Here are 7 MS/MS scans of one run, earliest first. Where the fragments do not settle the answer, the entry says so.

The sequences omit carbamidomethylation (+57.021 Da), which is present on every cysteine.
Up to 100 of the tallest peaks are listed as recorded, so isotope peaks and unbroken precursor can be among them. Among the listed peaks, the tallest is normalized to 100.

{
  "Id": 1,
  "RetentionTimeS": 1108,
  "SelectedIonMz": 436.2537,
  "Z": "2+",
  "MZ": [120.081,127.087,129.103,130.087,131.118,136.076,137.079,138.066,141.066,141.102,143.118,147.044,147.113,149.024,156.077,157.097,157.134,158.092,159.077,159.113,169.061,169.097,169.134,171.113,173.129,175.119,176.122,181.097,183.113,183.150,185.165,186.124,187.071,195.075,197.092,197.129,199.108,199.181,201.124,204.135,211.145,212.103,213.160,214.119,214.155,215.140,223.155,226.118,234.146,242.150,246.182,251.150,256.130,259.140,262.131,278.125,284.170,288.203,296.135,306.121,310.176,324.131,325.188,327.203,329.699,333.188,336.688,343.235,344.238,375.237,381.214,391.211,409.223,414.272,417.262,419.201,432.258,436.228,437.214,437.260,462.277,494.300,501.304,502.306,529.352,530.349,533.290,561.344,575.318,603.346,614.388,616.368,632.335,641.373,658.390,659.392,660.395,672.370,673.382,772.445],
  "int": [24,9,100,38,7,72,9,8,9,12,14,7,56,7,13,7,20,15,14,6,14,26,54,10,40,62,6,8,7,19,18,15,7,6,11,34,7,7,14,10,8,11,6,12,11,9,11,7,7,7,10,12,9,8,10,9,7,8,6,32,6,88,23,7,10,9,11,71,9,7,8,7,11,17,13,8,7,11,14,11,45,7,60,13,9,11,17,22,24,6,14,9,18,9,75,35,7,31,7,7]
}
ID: VNPVSVTR, about even
Annotated peaks: y1-NH3 = 158.092, y1 = 175.119, y1 isotope = 176.122, a2 = 186.124, b2-NH3 = 197.092, b2 = 214.119, y2-NH3 = 259.140, y6++ = 329.699, y3 = 375.237, y5 = 561.344, y6-NH3 = 641.373, y6 = 658.390, y6 isotope = 659.392, y6 2nd isotope = 660.395, y7 = 772.445

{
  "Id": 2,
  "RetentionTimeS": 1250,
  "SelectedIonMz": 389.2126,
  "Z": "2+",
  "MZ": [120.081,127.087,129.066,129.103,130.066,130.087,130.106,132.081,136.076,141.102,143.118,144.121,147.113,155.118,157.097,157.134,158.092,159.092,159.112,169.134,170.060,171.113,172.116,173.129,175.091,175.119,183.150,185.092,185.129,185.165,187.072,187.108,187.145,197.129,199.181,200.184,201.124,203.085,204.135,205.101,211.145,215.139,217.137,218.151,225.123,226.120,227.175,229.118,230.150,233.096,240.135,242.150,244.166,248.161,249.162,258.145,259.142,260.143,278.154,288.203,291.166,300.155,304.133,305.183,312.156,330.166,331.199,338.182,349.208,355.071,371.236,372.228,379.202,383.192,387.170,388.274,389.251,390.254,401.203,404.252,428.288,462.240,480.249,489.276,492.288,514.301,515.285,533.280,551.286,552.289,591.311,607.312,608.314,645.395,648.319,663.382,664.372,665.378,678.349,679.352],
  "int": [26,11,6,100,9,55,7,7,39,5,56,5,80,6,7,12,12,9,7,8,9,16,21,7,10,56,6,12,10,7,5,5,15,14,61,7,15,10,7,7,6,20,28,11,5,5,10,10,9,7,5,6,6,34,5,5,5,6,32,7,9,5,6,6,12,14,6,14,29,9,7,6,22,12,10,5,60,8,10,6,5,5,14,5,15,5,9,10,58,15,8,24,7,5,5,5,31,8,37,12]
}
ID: VADLTMK, highly likely
PTMs: none
Mass error: +0.5 ppm
Bond coverage: 6 of 6
Annotated peaks: y1-H2O = 129.103, y1-NH3 = 130.087, y1-H2O isotope = 130.106, a2 = 143.118, a2 isotope = 144.121, y1 = 147.113, b2 = 171.113, a3 = 258.145, y2-H2O = 260.143, y2 = 278.154, int. ADL = 300.155, int. DLT-H2O = 312.156, int. DLT = 330.166, y3 = 379.202, int. ADLT = 401.203, y4 = 492.288, y5 = 607.312, y5 isotope = 608.314, y6 = 678.349, y6 isotope = 679.352

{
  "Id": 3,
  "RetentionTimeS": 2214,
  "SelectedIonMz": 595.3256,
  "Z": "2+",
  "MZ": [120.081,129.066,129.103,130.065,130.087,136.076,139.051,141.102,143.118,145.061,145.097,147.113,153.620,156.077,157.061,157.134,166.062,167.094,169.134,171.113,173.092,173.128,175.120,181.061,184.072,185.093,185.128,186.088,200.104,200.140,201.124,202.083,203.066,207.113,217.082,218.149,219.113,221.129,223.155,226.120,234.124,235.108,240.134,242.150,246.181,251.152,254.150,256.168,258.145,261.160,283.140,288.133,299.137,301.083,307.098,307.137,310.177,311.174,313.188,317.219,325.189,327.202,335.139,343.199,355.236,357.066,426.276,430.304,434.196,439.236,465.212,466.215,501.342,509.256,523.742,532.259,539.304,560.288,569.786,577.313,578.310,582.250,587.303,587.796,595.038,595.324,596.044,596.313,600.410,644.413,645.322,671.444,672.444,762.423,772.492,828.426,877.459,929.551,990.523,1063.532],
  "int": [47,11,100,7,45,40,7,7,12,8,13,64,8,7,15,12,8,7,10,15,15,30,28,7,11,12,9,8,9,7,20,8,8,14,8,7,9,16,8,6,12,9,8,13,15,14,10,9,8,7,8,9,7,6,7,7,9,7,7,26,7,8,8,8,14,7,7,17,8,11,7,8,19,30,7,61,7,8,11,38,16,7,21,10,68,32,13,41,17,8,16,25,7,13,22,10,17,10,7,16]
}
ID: GGSDTTAVAIAVK, almost certain
PTMs: none
Mass error: +1.4 ppm
Bond coverage: 9 of 12
Annotated peaks: y1-H2O = 129.103, y1-NH3 = 130.087, y1 = 147.113, b3-H2O = 184.072, b3 = 202.083, y2 = 246.181, y3 = 317.219, y4 = 430.304, y5 = 501.342, parent++ = 595.324, y6 = 600.410, y7 = 671.444, y7 isotope = 672.444, y8 = 772.492

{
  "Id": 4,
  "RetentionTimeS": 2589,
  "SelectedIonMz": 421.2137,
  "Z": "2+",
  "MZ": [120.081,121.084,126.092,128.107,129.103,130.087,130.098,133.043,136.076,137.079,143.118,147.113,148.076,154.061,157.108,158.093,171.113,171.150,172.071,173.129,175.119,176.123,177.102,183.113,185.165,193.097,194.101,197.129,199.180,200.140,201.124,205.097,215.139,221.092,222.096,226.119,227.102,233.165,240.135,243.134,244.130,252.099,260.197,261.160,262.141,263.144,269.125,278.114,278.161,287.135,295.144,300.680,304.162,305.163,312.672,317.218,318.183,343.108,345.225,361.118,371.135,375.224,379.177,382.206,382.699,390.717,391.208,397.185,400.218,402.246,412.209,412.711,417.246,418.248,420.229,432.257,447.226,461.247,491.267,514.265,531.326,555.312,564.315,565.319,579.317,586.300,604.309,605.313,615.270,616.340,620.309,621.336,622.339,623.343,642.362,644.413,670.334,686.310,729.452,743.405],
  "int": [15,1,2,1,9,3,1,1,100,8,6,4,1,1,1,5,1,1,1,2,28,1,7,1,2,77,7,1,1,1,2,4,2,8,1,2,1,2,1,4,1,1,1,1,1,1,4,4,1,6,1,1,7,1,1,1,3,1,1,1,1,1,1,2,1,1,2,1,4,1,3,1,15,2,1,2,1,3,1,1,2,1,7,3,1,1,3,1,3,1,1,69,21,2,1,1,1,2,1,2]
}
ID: GYGFIER, more likely than not
Annotated peaks: F immonium = 120.081, F immonium isotope = 121.084, Y immonium = 136.076, Y immonium isotope = 137.079, y1-H2O = 157.108, y1-NH3 = 158.093, y1 = 175.119, y1 isotope = 176.123, int. GF-CO = 177.102, a2 = 193.097, a2 isotope = 194.101, int. GF = 205.097, int. IE-CO = 215.139, b2 = 221.092, b2 isotope = 222.096, int. FI-CO = 233.165, int. IE = 243.134, int. FI = 261.160, b3 = 278.114, y2-NH3 = 287.135, y2 = 304.162, y2 isotope = 305.163, int. GFI = 318.183, y3-NH3 = 400.218, parent-H2O++ = 412.209, parent-H2O++ isotope = 412.711, y3 = 417.246, y3 isotope = 418.248, int. GFIE = 447.226, y4 = 564.315, y4 isotope = 565.319, y5-NH3 = 604.309, y5-NH3 isotope = 605.313, y5 = 621.336, y5 isotope = 622.339, y5 2nd isotope = 623.343

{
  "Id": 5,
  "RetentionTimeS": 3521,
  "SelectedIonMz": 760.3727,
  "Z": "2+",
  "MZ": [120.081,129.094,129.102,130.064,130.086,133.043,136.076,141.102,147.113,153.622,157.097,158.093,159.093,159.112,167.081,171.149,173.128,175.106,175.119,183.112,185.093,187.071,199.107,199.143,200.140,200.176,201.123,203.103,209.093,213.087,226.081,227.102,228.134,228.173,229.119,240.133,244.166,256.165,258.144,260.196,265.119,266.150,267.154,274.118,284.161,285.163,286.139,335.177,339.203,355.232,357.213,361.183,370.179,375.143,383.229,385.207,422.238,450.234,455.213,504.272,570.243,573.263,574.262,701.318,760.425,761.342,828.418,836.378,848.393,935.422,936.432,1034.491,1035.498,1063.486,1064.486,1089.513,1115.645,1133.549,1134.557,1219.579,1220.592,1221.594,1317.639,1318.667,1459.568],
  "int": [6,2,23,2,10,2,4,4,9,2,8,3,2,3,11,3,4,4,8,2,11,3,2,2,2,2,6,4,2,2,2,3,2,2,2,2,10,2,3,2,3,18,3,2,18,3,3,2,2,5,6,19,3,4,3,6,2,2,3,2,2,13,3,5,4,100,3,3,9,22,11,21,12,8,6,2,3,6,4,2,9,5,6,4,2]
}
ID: unidentified

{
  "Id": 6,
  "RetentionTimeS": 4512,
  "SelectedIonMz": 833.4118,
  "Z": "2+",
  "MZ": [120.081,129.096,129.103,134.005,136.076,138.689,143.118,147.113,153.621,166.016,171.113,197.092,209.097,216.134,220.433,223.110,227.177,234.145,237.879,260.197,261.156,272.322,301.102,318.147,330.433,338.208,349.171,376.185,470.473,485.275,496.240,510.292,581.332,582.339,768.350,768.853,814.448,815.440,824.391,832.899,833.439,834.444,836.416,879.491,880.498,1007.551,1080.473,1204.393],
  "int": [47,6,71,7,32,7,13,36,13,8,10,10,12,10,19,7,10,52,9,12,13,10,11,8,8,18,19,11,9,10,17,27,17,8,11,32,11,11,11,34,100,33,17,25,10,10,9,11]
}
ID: no confident match

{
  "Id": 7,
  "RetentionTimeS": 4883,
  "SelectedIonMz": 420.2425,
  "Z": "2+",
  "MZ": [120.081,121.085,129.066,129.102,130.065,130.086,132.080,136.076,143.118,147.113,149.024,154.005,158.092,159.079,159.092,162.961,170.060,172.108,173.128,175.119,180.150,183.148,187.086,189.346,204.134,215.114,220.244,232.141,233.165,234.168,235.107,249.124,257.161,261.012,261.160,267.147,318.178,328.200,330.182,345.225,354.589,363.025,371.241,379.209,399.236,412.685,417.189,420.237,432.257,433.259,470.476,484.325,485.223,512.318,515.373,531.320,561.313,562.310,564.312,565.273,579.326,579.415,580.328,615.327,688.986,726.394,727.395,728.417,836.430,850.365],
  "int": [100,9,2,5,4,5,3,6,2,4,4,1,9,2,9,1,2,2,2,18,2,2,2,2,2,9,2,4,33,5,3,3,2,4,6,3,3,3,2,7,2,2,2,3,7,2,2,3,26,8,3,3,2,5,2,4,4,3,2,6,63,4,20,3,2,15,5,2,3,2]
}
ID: LFFSIGR, highly likely
PTMs: none
Mass error: +0.4 ppm
Bond coverage: 6 of 6
Annotated peaks: F immonium = 120.081, F immonium isotope = 121.085, y1-NH3 = 158.092, y1 = 175.119, y2-NH3 = 215.114, y2 = 232.141, a2 = 233.165, a2 isotope = 234.168, int. FS = 235.107, b2 = 261.160, y3-NH3 = 328.200, y3 = 345.225, y4 = 432.257, y4 isotope = 433.259, y5-H2O = 561.313, y5 = 579.326, y5 isotope = 580.328, y6 = 726.394, y6 isotope = 727.395

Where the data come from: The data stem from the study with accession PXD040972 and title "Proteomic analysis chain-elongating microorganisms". Recorded for this sample: organism: Clostridium kluyveri-dominated enrichment culture; material: cell pellet; medium: mineral medium. enzyme=trypsin. MS instrument: Q Exactive | fragmentation: HCD.